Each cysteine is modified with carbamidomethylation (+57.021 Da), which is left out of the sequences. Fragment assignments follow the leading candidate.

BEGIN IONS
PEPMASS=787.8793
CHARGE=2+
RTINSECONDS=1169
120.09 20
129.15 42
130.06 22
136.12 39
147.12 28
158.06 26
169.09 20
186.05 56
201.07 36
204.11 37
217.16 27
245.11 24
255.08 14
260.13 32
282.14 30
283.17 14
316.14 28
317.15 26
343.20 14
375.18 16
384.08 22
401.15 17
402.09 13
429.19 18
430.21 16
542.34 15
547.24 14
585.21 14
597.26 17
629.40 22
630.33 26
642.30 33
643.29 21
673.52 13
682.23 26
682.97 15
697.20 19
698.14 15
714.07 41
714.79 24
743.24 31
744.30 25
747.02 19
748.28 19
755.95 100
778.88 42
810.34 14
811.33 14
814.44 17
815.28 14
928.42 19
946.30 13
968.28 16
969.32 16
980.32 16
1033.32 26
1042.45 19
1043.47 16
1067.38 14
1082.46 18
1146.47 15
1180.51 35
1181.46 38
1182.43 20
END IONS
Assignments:
  147.12 y1 +K
  260.13 y2 +I
  375.18 y3 +D
  585.21 y5 +PL
  642.30 y6 +G
  814.44 y8 +AT
  928.42 y9 +N
  1042.45 y10 +N
  186.05 b2 +NA
  402.09 b4 +SE
  129.15 y1-H2O
  169.09 b2-NH3
  255.08 b3-H2O
  384.08 b4-H2O
  158.06 a2
  245.11 a3
  743.24 y7 or b7-H2O
  778.88 precursor-H2O++
  1043.47 y10 isotope
Proposed sequence: NASEMNNATGPLDIK - 0.99
Molecular formula: C64H107N19O25S
Calculated mass: 1573.7406 Da
Precursor error: +2.2 ppm
Backbone bonds with an ion: 10 of 14
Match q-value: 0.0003
From protein: Mediator of RNA polymerase II transcription subunit 6 (MED6, Q8MSX2)

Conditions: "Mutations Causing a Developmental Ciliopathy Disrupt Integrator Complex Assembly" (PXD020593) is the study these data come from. Species in the dataset: Drosophila melanogaster and Homo sapiens. Sample details: strain: S2. The peptides come from proteins digested with trypsin. Run on Orbitrap Fusion. Fragment masses are of low resolution, good to about 0.5 m/z.